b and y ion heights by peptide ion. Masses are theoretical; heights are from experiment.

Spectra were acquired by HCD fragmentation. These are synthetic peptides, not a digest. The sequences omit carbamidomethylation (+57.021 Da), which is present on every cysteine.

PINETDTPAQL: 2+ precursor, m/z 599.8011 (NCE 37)
132.102: 0.917 [y1]
211.144: 0.571 [b2]
260.160: 0.286 [y2]
325.187: 0.714 [b3]
428.250: 0.298 [y4]
454.230: 0.929 [b4]
555.277: 0.322 [b5]
670.304: 0.857 [b6]
771.352: 1.000 [b7]
868.405: 0.143 [b8]
939.442: 0.190 [b9]

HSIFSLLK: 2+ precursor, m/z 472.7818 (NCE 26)
147.113: 0.860 [y1]
225.098: 0.450 [b2]
260.197: 0.380 [y2]
338.182: 0.100 [b3]
373.281: 0.060 [y3]
460.313: 0.060 [y4]
572.283: 0.250 [b5]
607.381: 0.180 [y5]
685.367: 0.600 [b6]
720.465: 0.480 [y6]
798.451: 0.260 [b7]
807.497: 1.000 [y7]

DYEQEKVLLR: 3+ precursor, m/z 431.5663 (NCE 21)
175.119: 0.010 [y1]
201.147: 0.010 [y3(2+)]
279.098: 0.090 [b2]
288.203: 0.060 [y2]
314.729: 0.020 [y5(2+)]
379.250: 0.020 [y6(2+)]
401.287: 0.110 [y3]
443.279: 0.110 [y7(2+)]
500.355: 0.060 [y4]
507.801: 1.000 [y8(2+)]
589.332: 0.080 [y9(2+)]
628.450: 0.010 [y5]
665.241: 0.010 [b5]
757.493: 0.010 [y6]
793.336: 0.010 [b6]
892.405: 0.020 [b7]

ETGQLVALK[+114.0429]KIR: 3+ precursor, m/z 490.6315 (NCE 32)
175.119: 0.200 [y1]
208.653: 0.010 [y3(2+)]
231.098: 0.070 [b2]
288.203: 0.170 [y2]
329.722: 0.160 [y4(2+)]
386.264: 0.330 [y5(2+)]
416.298: 0.250 [y3]
421.782: 1.000 [y6(2+)]
471.316: 0.930 [y7(2+)]
527.858: 0.870 [y8(2+)]
591.888: 0.070 [y9(2+)]
620.398: 0.500 [y10(2+)]
658.436: 0.370 [y4]
670.922: 0.110 [y11(2+)]
771.520: 0.360 [y5]
842.557: 0.870 [y6]
941.625: 0.260 [y7]
1054.709: 0.100 [y8]

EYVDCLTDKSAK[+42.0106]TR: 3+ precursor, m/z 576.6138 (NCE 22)
276.167: 0.010 [y2]
293.113: 0.040 [b2]
366.722: 0.010 [y6(2+)]
424.235: 0.030 [y7(2+)]
446.272: 0.050 [y3]
474.759: 0.140 [y8(2+)]
517.309: 0.040 [y4]
531.301: 0.110 [y9(2+)]
604.341: 0.030 [y5]
611.316: 0.240 [y10(2+)]
668.830: 1.000 [y11(2+)]
718.364: 0.450 [y12(2+)]
799.896: 0.020 [y13(2+)]

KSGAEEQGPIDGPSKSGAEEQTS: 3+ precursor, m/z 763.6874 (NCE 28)
106.050: 0.138 [y1]
207.098: 0.931 [y2]
335.156: 0.103 [y3]
394.183: 0.103 [b8(2+)]
442.709: 0.172 [b9(2+)]
473.235: 0.103 [b5]
499.251: 0.138 [b10(2+)]
556.765: 0.103 [b11(2+)]
585.275: 0.276 [b12(2+)]
602.278: 0.138 [b6]
677.318: 0.103 [b14(2+)]
730.337: 0.379 [b7]
784.881: 0.103 [b16(2+)]
787.358: 0.517 [b8]
848.910: 0.207 [b18(2+)]
913.432: 0.586 [b19(2+)]
977.953: 1.000 [b20(2+)]
997.495: 0.621 [b10]
1041.982: 0.896 [b21(2+)]
1112.522: 0.414 [b11]
1120.512: 0.138 [y11]
1169.543: 0.276 [b12]
1292.560: 0.103 [y13]